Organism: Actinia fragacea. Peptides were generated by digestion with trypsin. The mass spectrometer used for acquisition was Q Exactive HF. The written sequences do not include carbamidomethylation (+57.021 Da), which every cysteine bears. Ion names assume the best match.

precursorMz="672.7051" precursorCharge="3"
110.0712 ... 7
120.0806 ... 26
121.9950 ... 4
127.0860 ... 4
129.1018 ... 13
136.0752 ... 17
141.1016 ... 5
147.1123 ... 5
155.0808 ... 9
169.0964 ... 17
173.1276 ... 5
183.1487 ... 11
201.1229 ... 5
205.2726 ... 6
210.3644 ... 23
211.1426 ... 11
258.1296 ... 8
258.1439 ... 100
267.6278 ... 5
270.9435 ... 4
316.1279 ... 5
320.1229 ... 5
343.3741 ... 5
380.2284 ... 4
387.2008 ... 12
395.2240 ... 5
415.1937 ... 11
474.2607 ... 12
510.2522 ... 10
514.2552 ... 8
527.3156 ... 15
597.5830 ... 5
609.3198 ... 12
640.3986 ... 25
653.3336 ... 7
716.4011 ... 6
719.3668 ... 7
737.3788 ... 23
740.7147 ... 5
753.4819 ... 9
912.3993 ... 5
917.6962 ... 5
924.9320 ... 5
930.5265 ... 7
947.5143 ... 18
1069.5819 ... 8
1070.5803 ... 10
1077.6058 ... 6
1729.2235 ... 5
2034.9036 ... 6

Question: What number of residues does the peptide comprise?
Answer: Residues: 18.

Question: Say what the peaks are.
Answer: 147.11 y1; 395.22 y3; 510.25 y4; 609.32 y5; 737.38 y6; 947.51 y8; 474.26 y8 2+; 527.32 b5; 640.40 b6; 753.48 b7; 1069.58 b10; 129.10 y1-H2O; 719.37 y6-H2O; 120.08 immonium F; 1070.58 b10 13C

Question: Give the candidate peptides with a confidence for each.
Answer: KADLVILSDNPLQVDTFK (prob. 0.99)